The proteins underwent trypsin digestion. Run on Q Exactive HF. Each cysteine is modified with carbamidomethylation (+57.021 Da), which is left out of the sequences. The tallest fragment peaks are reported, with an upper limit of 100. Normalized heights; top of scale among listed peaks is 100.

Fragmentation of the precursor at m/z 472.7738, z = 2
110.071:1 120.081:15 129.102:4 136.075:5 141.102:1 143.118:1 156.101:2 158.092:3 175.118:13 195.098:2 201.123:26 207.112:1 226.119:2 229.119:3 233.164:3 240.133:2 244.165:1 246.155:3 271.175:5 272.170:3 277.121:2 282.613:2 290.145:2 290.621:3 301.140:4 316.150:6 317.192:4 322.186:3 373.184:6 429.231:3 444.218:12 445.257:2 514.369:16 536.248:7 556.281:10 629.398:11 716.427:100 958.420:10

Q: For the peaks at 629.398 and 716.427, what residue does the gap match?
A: The two peaks differ by 87.029; this matches serine (S), residue mass 87.032.

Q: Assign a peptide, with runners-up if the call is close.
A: DISDLILR
Match probability: 0.95
Close rivals: nothing close

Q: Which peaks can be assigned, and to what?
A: 175.12 (y1) | 514.37 (y4) | 629.40 (y5) | 716.43 (y6) | 229.12 (b2) | 316.15 (b3) | 158.09 (y1-NH3) | 271.18 (y2-NH3) | 201.12 (a2) | 429.23 (ISDL internal)

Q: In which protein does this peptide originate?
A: R3H domain-containing protein (PPAR00522_LOCUS5020, A0A7S0YCG1, Polytomella parva), residues 289 to 296.

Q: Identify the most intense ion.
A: m/z 716.427 is labelled y6, which refers to the last 6 residues (SDLILR), charge 1+.

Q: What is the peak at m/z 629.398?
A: It is y5 at m/z 629.398: the last 5 residues (DLILR), charge 1+.

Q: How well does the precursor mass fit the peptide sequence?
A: Referenced to the computed m/z of 472.7742, the error is -0.8 ppm.